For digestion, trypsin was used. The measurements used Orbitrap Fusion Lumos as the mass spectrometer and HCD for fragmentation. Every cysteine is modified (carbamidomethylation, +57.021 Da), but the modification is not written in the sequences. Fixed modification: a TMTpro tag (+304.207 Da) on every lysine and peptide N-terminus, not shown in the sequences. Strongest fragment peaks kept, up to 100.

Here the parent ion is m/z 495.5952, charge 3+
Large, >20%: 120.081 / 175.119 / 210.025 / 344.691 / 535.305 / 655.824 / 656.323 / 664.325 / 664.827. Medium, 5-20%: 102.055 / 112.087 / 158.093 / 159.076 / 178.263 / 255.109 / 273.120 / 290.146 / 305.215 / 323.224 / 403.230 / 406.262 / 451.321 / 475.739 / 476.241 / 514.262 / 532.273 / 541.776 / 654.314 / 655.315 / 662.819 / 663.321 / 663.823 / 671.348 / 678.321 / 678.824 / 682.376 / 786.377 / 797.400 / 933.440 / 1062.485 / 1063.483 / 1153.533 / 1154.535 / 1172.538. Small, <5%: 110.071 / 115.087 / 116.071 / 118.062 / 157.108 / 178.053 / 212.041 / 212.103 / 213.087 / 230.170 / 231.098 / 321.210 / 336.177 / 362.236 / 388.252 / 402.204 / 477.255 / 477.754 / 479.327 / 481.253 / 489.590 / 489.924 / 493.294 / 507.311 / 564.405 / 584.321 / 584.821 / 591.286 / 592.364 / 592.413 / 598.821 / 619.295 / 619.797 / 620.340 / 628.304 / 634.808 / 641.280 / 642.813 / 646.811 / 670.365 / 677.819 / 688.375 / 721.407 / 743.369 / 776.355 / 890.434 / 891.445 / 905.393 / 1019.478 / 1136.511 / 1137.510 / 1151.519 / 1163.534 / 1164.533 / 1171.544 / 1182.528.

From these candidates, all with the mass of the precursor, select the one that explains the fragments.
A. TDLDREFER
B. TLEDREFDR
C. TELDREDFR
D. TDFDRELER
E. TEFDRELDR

The answer is E.

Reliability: 99%
Assigned peaks: 102.06 immonium E; 112.09 immonium R-NH3; 120.08 immonium F; 157.11 y1-H2O; 158.09 y1-NH3; 175.12 y1; 273.12 y2-NH3; 290.15 y2; 305.22 cleaved tag; 336.18 y5-NH3 2+; 344.69 y5 2+; 402.20 y6 2+; 403.23 y3; 406.26 b1; 475.74 y7 2+; 476.24 y7 2+ M+1; 477.26 b5 2+; 477.75 b5 2+ M+1; 489.59 precursor-H2O 3+; 489.92 precursor-H2O 3+ M+1; 507.31 a2; 514.26 y4-H2O; 532.27 y4; 535.31 b2; 541.78 b6 2+; 670.37 y5-H2O; 671.35 y5-NH3; 682.38 b3; 688.38 y5; 786.38 y6-NH3; 797.40 b4; 933.44 y7-NH3; 1062.49 y8-NH3; 1063.48 y8-NH3 M+1